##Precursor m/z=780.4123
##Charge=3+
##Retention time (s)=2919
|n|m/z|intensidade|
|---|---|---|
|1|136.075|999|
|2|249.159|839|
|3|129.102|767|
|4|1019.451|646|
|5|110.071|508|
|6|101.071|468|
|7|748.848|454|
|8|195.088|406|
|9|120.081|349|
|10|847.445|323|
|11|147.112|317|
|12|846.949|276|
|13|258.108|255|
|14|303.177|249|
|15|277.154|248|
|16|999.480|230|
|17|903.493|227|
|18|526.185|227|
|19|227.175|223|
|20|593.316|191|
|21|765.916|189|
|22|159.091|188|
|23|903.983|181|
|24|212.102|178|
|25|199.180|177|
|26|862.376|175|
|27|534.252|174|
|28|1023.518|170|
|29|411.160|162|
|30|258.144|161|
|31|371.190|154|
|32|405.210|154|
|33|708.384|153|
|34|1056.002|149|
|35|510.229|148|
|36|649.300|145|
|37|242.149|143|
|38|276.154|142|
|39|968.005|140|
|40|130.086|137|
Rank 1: YLQEIYNSNN[Deamidated]QKIVNLKEK - 0.25; or YLQEIYNSN[Deamidated]NQKIVNLKEK - 0.25; or YLQEIYNSNNQKIVN[Deamidated]LKEK - 0.15; or YLQEIYNSNNQ[Deamidated]KIVNLKEK - 0.15
These differ only in where the modification sits.
Measured neutral mass: 2338.215 Da
Identified fragments, taking the likeliest candidate:
- Imm-Q, 101.071
- y1-H2O, 129.102
- y1-NH3, 130.086
- Imm-Y, 136.075
- y1, 147.112
- int LQ, 242.149
- a2, 249.159
- int QE, 258.108
- y2-H2O, 258.144
- y2, 276.154
- b2, 277.154
- int LQE, 371.190
- b3, 405.210
- b4, 534.252
- y12++, 708.384
- b12++, 748.848
- y14++, 846.949
- y14++ iso1, 847.445
- y15++, 903.493
- y16++, 968.005
- b17-H2O++, 1023.518

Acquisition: Taxonomy: Homo sapiens. Sample conditions: material: ejaculated spermatozoa. The protease here was trypsin. Acquired with HCD fragmentation.